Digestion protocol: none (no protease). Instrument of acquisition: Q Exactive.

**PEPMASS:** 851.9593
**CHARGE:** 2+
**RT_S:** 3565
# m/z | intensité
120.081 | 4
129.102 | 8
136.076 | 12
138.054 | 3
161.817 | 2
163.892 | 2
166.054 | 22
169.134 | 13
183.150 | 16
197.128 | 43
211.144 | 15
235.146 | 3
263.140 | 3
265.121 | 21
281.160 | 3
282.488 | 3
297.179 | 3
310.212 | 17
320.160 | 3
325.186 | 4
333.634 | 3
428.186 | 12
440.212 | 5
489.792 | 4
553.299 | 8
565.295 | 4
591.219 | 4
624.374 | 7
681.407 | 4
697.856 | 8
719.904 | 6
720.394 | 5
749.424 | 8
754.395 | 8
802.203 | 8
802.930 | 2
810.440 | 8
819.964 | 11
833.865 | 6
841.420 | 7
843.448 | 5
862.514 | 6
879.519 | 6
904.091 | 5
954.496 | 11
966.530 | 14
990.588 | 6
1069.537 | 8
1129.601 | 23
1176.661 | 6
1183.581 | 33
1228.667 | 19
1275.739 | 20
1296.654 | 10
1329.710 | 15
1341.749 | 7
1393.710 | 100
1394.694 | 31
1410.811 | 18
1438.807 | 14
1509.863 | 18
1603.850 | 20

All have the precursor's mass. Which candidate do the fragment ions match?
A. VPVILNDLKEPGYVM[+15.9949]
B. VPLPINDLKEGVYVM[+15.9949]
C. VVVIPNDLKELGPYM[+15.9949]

Final answer: B, VPLPINDLKEGVYVM[+15.9949].

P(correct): 0.99
Peak identities: 1393.710 (y12); 197.128 (b2); 1183.581 (y10); 166.054 (y1); 265.121 (y2); 1603.850 (y14); 1275.739 (b12); 1410.811 (a13); 310.212 (b3); 183.150 (PL-CO internal); 1329.710 (y12-CH4SO); 211.144 (PL internal); 1438.807 (b13); 169.134 (a2); 136.076 (Imm-Y); 428.186 (y3); 819.964 (parent-CH4SO^2+); 954.496 (y8); 1296.654 (y11); 749.424 (b7); 1069.537 (y9); 553.299 (PINDL internal); 841.420 (y7); 1176.661 (b11); 719.904 (b13^2+); 990.588 (b9); 862.514 (b8); 843.448 (parent-NH3^2+); 325.186 (PIN internal); 263.140 (VY internal); 320.160 (GVY internal); 235.146 (VY-CO internal)